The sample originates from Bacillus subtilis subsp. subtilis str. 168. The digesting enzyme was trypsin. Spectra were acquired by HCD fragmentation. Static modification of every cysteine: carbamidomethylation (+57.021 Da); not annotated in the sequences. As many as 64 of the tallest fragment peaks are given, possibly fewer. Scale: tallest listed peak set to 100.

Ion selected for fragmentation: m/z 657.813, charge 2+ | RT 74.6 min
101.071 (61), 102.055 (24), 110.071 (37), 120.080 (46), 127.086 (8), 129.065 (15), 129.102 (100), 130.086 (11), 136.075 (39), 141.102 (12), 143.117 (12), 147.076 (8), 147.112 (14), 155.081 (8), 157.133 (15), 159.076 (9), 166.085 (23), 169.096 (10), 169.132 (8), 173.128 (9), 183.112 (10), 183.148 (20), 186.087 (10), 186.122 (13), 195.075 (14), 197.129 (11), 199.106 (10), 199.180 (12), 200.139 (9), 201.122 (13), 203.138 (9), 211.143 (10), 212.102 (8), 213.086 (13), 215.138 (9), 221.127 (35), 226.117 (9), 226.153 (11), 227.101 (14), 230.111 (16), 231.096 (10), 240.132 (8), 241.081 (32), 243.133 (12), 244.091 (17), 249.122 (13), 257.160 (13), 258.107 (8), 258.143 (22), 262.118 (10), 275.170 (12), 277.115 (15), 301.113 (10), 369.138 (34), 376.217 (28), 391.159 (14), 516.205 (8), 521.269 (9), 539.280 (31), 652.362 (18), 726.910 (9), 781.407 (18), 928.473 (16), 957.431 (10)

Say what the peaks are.
immonium Q = 101.071, a1 = 102.055, immonium F = 120.080, y1-H2O = 129.102, y1-NH3 = 130.086, immonium Y = 136.075, y1 = 147.112, a2 = 231.096, b2-H2O = 241.081, y2-H2O = 257.160, y2-NH3 = 258.143, y2 = 275.170, b3-H2O = 369.138, y3 = 376.217, b4-H2O = 516.205, y4-H2O = 521.269, y4 = 539.280, y5 = 652.362, y6 = 781.407, y7 = 928.473

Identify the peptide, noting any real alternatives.
EEQFEIYTQK
Match probability: 0.99

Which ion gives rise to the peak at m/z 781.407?
The signal at m/z 781.407 is annotated y6: the last 6 residues (EIYTQK), charge 1+.

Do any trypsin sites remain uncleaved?
Missed sites: 0.

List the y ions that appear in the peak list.
y1, y2, y3, y4, y5, y6 and y7.

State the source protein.
Pyruvate dehydrogenase E1 component subunit alpha (pdhA, P21881), residues 359 to 368.